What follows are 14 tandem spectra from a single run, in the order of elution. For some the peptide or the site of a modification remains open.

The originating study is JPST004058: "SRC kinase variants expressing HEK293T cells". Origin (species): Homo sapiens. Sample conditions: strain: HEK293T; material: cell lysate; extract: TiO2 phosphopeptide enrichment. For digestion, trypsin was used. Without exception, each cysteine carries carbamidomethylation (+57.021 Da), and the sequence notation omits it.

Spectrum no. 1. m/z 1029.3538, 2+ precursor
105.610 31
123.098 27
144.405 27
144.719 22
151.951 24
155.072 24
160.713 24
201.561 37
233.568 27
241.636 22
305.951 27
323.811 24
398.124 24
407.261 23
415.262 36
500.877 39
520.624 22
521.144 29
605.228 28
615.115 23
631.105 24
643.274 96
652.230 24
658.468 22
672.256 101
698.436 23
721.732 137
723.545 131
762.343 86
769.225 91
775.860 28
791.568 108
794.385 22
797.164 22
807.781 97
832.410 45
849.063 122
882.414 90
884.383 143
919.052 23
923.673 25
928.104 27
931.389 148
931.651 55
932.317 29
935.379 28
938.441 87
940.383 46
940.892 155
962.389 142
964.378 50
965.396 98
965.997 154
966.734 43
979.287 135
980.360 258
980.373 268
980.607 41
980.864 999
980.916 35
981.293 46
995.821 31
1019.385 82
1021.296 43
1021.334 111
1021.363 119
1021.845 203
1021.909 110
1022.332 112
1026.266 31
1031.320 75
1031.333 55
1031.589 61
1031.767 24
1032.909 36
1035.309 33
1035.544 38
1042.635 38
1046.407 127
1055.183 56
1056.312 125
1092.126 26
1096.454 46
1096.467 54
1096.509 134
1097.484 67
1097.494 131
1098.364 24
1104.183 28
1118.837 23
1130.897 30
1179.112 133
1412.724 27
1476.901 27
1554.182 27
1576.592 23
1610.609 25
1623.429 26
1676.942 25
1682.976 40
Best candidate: unknown

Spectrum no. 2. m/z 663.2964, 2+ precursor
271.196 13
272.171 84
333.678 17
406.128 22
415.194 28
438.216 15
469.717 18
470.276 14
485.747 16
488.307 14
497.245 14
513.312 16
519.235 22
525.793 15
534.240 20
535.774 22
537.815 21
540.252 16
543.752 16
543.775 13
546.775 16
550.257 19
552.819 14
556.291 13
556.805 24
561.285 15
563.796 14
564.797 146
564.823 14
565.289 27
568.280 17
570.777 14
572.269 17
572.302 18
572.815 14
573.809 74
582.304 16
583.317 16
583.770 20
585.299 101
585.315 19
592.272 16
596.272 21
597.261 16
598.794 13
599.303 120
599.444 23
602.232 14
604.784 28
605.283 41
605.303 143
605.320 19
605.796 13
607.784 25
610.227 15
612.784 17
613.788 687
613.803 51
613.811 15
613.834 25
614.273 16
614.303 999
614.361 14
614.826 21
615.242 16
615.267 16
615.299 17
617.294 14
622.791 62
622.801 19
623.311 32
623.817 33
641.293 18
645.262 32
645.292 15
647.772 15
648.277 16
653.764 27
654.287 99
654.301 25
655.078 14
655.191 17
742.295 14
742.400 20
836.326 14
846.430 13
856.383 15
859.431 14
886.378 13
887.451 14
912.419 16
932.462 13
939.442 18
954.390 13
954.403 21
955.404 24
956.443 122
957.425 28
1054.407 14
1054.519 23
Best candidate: none found

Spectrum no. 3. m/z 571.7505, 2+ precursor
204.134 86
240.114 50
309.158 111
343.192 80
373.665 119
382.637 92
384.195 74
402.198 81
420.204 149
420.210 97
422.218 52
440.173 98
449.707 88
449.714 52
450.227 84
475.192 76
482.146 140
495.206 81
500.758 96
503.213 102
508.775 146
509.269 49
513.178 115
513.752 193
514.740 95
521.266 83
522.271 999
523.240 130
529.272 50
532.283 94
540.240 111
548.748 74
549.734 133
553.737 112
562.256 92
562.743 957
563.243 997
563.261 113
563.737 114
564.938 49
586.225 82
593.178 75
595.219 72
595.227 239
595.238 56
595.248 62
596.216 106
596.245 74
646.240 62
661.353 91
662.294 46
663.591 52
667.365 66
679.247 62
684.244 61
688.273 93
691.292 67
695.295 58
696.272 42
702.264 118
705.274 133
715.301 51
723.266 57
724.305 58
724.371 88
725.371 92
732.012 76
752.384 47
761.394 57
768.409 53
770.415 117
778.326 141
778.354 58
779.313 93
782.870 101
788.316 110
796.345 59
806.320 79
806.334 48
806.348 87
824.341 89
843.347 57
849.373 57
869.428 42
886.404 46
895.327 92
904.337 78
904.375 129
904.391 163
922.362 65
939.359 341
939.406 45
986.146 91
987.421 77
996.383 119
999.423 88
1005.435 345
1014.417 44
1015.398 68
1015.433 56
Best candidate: no confident match

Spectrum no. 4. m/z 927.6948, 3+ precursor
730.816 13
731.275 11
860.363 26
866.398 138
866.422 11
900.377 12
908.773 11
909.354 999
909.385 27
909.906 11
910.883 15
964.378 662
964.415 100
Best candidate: no peptide assigned

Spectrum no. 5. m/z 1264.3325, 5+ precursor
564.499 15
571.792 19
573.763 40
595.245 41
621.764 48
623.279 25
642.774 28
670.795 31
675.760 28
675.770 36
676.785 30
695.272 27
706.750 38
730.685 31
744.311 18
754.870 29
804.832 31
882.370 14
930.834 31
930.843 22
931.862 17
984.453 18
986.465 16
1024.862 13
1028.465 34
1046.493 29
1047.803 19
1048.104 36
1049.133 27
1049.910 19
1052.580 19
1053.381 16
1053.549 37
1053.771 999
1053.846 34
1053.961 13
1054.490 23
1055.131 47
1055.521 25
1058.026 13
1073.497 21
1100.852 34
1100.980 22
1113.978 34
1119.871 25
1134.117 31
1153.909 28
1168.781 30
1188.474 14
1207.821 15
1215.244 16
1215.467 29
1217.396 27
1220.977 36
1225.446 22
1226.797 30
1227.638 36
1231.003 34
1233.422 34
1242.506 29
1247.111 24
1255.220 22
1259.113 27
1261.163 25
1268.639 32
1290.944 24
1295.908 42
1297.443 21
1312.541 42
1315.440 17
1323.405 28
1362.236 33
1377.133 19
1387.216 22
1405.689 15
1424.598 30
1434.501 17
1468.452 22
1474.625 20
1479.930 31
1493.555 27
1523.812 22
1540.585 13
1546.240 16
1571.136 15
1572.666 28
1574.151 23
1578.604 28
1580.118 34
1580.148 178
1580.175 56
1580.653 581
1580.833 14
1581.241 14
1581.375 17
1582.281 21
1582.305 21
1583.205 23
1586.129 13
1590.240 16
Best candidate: not identified

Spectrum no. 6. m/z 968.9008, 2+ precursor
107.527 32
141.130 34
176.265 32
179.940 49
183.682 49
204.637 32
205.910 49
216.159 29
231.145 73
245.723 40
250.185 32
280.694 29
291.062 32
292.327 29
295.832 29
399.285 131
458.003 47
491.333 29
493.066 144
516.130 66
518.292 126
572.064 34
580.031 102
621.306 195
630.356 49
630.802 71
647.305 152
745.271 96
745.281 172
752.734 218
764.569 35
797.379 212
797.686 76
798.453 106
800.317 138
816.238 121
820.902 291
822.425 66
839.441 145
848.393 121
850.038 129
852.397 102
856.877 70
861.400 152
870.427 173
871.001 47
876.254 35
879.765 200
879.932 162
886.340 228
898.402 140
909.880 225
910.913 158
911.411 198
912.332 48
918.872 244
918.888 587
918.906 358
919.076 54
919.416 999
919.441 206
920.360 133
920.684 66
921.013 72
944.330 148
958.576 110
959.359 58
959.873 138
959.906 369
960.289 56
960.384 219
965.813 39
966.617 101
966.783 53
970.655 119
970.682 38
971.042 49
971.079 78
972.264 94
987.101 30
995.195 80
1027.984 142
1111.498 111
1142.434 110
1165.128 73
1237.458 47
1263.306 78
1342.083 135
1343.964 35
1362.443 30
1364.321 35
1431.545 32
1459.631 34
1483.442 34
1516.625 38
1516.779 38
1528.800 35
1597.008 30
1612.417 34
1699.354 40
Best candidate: none found

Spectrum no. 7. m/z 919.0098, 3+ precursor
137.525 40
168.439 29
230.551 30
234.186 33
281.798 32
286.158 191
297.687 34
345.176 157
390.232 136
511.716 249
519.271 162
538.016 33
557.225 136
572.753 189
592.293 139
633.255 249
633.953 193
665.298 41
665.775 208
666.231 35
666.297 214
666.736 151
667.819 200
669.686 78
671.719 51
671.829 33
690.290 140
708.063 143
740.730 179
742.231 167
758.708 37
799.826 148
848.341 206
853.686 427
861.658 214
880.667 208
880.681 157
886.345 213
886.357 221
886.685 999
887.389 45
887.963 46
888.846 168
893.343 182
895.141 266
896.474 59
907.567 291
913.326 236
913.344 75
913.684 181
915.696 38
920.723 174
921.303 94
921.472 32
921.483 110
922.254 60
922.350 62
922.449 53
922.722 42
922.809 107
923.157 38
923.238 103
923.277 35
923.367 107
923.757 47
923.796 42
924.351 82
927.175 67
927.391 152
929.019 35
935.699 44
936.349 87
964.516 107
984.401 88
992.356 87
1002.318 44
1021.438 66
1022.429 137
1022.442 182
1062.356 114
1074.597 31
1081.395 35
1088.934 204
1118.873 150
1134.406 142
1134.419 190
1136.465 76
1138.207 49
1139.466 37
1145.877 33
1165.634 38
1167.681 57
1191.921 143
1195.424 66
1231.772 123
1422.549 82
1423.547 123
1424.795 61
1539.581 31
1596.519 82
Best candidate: none found

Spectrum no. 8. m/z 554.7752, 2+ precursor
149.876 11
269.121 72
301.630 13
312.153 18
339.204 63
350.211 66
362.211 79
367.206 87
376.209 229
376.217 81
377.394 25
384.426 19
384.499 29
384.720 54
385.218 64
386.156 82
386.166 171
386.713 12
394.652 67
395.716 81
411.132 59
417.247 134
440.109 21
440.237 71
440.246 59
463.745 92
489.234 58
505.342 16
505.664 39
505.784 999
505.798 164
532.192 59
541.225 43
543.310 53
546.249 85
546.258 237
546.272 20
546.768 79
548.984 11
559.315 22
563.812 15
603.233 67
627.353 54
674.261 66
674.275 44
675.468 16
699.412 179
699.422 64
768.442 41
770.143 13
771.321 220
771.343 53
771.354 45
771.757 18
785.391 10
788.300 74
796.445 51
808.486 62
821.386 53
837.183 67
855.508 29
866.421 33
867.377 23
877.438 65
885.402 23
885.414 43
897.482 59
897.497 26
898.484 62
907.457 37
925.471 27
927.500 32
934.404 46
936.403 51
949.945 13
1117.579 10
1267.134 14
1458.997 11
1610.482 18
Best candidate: NSSISGPFGSR (0.30); alternatively other (0.70)
Explained peaks: 489.23: b(5), 546.25: b(6), 546.26: p-NH3(2+), 546.27: y(5)-NH3, 907.46: y(9)

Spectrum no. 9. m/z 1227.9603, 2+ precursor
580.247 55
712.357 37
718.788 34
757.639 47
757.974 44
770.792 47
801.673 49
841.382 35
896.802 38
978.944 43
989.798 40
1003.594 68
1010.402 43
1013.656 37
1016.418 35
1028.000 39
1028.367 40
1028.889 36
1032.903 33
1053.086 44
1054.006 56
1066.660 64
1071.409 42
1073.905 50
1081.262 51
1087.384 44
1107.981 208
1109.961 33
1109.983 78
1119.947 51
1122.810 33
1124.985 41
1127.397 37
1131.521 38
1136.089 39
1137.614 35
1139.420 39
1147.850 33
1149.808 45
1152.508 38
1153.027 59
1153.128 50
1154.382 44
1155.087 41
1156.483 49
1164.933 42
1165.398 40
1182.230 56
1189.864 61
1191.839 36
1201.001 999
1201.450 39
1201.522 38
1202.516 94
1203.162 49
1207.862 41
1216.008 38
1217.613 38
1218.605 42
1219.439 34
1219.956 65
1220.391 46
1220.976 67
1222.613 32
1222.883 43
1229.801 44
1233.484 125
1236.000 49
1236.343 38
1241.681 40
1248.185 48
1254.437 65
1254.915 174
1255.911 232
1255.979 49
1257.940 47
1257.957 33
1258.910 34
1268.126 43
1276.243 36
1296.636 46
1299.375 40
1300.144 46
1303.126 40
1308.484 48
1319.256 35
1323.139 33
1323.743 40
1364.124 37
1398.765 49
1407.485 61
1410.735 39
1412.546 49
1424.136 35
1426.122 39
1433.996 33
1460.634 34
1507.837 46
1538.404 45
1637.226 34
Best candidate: unidentified

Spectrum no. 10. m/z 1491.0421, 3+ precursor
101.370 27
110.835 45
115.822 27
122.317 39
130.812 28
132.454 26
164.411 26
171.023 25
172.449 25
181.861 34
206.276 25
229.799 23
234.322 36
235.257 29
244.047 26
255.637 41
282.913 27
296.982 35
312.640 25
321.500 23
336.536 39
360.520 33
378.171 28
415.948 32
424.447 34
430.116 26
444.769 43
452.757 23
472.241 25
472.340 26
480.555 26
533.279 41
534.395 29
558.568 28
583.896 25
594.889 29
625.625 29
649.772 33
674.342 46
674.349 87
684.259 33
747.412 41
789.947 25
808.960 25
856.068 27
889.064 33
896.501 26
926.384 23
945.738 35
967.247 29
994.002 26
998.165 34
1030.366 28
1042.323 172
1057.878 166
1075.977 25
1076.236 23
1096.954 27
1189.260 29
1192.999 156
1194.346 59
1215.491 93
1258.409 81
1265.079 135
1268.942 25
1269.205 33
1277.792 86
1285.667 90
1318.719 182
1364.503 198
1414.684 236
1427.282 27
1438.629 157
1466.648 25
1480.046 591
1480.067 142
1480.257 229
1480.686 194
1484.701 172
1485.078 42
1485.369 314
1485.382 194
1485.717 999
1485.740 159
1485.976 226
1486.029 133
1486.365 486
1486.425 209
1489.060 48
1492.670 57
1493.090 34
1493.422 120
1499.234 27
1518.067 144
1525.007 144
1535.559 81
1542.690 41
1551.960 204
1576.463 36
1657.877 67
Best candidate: no reliable match

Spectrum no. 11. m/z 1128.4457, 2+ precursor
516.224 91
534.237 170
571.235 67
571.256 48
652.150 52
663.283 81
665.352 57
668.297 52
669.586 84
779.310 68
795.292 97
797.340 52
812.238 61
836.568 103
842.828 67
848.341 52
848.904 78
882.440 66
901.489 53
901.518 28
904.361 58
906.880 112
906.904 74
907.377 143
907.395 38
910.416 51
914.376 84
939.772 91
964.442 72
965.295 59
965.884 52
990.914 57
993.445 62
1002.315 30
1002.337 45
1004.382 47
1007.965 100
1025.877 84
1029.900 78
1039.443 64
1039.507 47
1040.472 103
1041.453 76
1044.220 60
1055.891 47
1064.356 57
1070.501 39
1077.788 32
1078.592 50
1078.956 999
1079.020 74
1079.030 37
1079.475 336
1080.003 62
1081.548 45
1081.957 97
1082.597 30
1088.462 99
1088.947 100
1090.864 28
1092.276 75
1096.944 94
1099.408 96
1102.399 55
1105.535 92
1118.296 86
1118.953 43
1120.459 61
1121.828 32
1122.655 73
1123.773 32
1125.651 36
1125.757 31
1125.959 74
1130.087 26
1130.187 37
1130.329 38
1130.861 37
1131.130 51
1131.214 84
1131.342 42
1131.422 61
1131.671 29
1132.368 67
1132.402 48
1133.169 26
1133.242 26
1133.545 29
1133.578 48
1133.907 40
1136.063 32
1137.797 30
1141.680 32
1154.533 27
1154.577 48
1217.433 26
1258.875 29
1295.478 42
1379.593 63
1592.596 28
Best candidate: unidentified

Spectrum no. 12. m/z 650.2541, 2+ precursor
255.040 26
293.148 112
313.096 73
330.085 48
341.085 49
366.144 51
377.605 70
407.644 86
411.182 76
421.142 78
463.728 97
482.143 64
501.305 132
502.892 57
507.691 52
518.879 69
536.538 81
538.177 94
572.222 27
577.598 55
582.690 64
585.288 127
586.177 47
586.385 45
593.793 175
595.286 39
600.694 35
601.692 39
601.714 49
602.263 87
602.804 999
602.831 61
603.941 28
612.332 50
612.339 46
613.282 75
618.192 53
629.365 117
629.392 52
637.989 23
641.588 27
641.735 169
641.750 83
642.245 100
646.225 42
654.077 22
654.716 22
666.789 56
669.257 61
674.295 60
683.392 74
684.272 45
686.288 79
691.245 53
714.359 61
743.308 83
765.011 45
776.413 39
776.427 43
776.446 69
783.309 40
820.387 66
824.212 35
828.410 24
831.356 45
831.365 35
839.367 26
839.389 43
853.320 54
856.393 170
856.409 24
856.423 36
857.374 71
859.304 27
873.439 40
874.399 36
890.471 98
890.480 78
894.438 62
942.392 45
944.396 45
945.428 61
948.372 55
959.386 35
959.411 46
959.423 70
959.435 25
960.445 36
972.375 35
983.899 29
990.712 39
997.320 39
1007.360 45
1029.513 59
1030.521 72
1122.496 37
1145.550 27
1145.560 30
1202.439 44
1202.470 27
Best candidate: no reliable match

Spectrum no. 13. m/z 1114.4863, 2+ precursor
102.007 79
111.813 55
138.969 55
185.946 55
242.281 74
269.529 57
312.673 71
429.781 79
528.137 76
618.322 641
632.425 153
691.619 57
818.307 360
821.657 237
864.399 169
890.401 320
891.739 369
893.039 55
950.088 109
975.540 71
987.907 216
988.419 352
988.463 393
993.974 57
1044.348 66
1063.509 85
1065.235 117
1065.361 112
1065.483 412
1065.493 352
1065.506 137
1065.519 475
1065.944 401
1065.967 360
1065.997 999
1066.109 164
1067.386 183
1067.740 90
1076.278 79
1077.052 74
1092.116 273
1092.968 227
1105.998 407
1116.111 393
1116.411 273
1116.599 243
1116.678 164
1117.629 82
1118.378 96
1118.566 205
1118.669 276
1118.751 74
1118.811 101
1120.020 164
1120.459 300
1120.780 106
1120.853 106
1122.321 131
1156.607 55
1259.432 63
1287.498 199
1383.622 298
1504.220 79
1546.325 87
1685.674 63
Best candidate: none found

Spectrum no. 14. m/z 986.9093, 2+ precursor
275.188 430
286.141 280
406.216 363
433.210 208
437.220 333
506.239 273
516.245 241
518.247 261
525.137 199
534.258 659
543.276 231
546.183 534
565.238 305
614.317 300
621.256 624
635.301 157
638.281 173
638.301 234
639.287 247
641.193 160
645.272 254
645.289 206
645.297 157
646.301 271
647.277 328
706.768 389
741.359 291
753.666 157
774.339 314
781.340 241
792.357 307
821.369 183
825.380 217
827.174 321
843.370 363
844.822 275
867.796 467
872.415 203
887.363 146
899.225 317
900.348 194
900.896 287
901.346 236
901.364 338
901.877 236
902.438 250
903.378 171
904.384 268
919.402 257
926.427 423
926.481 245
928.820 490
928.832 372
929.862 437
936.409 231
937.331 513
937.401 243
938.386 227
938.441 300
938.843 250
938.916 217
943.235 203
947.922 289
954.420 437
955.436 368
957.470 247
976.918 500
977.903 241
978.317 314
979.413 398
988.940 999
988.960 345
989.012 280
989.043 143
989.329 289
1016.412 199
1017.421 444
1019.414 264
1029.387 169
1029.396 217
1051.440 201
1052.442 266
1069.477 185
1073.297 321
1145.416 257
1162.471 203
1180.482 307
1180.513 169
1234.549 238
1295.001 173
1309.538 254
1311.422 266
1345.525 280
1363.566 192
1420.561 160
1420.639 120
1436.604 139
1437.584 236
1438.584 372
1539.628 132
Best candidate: unassigned